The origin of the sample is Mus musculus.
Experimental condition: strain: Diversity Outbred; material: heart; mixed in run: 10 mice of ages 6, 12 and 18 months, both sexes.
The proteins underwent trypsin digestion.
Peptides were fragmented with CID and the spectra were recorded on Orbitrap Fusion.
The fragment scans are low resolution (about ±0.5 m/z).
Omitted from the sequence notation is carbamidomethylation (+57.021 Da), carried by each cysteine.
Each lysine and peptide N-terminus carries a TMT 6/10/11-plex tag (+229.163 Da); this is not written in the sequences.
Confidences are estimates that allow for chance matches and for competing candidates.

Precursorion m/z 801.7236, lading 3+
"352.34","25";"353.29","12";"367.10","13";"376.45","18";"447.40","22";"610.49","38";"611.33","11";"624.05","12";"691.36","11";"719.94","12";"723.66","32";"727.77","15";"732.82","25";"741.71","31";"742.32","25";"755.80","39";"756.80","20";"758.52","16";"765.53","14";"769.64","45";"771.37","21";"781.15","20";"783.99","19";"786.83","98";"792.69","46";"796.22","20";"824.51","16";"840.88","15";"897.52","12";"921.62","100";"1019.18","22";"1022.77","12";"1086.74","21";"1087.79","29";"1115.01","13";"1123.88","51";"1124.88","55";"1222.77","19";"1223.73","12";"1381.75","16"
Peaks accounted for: no ion series assigned
Rank 1: not identified
Measured neutral mass: 2402.149 Da